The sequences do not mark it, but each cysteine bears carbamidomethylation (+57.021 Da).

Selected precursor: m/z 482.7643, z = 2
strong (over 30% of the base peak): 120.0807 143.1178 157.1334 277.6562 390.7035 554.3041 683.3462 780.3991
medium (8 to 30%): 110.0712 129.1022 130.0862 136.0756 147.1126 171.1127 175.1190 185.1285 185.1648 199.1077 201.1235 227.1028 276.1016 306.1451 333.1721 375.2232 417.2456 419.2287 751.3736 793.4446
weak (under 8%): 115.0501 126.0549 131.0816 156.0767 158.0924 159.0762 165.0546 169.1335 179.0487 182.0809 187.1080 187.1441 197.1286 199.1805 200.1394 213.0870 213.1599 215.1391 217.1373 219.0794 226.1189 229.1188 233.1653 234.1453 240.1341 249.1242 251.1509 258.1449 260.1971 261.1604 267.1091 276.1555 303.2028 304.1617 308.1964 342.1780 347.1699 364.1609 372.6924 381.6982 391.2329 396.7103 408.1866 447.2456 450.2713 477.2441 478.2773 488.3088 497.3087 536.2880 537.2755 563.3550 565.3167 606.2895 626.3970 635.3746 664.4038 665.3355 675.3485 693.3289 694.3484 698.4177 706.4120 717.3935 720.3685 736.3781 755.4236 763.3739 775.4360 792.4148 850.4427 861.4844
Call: ALPEHLER, almost certain
Chemical formula: C42H69N13O13
Calculated mass: 963.5138 Da
Explained intensity: 52%
Cleavages seen: 7 of 7
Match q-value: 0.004
Termini: one end was not made by the enzyme
Fragment ions: [(175.1190, "y(1)"), (304.1617, "y(2)"), (417.2456, "y(3)"), (554.3041, "y(4)"), (277.6562, "y(4)++"), (683.3462, "y(5)"), (342.1780, "y(5)++"), (780.3991, "y(6)"), (390.7035, "y(6)++"), (447.2456, "y(7)++"), (185.1285, "b(2)"), (158.0924, "y(1)-NH3"), (537.2755, "y(4)-NH3"), (665.3355, "y(5)-H2O"), (333.1721, "y(5)-H2O++"), (763.3739, "y(6)-NH3"), (381.6982, "y(6)-H2O++"), (157.1334, "a(2)"), (199.1077, "internal-PE-CO"), (227.1028, "internal-PE"), (251.1509, "internal-HL"), (267.1091, "internal-EH"), (364.1609, "internal-PEH"), (477.2441, "internal-LPEH"), (606.2895, "internal-PEHLE"), (110.0712, "imm H")]

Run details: Proteins were subjected to digestion with trypsin. Instrument and fragmentation method: Orbitrap Exploris 480, HCD.